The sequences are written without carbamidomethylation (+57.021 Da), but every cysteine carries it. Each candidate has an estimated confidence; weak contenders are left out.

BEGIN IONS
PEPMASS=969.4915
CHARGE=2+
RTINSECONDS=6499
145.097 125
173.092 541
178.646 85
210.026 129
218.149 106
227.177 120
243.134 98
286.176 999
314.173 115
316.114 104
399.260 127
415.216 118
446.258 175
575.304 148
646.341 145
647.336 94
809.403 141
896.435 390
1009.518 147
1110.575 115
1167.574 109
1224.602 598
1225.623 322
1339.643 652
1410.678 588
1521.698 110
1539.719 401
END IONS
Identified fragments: 218.149 (y2+), 446.258 (y4+), 575.304 (y5+), 646.341 (y6+), 809.403 (y7+), 896.435 (y8+), 1009.518 (y9+), 1110.575 (y10+), 1167.574 (y11+), 1224.602 (y12+), 1339.643 (y13+), 1410.678 (y14+), 1539.719 (y15+), 173.092 (b2+), 286.176 (b3+), 399.260 (b4+), 1521.698 (y15-H2O+), 145.097 (a2+), 227.177 (LL internal), 243.134 (LE internal), 314.173 (LEA internal), 316.114 (EAD internal)
Assignment: TALLEADGGTLSYAELDAK, very strong
Molecular formula: C84H136N20O32
Precursor error: +2.8 ppm
Explained intensity: 89%
Backbone bonds with an ion: 15 of 18
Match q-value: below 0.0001
Protein: Probable non-ribosomal peptide synthetase (PA3327, Q9HYR8)
Residues: 462-480
Organism: Pseudomonas aeruginosa
Measured neutral mass: 1936.968 Da
Order not shown by the fragments: T1-A2, L16-D17, A18-K19

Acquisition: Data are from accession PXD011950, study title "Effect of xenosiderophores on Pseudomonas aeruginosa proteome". Organism of origin: Pseudomonas aeruginosa PAO1. The sample: strain: PAO1; material: cell lysate; medium: iron-starvation medium. Enzyme: trypsin. The data come from Q Exactive.